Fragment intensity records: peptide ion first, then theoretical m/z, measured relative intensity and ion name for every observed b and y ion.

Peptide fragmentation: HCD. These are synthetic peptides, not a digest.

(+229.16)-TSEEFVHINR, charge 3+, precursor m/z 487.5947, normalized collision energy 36
[175.119,16] y1
[270.156,54] y4++
[289.162,17] y2
[319.690,6] y5++
[331.218,6] b1
[393.224,2] y6++
[402.246,54] y3
[418.250,10] b2
[530.269,4] b7++
[539.305,87] y4
[547.292,38] b3
[638.373,22] y5
[676.335,100] b4
[785.442,8] y6
[823.404,52] b5
[914.484,3] y7
[922.472,17] b6
[1130.559,2] y9

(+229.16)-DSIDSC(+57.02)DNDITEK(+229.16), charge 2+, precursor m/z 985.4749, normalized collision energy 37
[345.197,54] b1
[376.276,57] y1
[432.229,48] b2
[505.318,26] y2
[545.313,23] b3
[606.366,48] y3
[660.340,100] b4
[719.450,44] y4
[747.372,13] b5
[834.477,11] y5
[907.403,9] b6
[948.520,26] y6
[1022.430,38] b7
[1063.547,8] y7
[1136.473,8] b8
[1223.578,6] y8
[1251.500,59] b9
[1310.610,22] y9
[1364.584,10] b10
[1425.636,10] y10
[1465.631,4] b11
[1538.721,3] y11
[1594.674,4] b12
[1625.753,6] y12

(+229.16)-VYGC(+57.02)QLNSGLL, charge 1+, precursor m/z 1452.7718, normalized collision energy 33
[329.239,65] b1
[492.302,45] b2
[549.323,25] b3
[709.354,44] b4
[837.413,100] b5
[950.497,61] b6
[1064.540,53] b7
[1124.541,4] y10
[1151.572,22] b8
[1208.593,35] b9
[1321.677,24] b10

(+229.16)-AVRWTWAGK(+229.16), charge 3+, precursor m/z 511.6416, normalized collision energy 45
[278.692,26] b3++
[301.207,59] b1
[371.732,2] b4++
[376.276,32] y1
[400.276,46] b2
[422.256,4] b5++
[433.297,83] y2
[504.334,100] y3
[515.295,5] b6++
[556.377,8] b3
[567.325,2] y7++
[579.325,2] b8++
[690.414,37] y4
[742.456,2] b4
[791.461,15] y5
[843.504,4] b5
[977.541,10] y6
[1029.583,2] b6
[1157.642,4] b8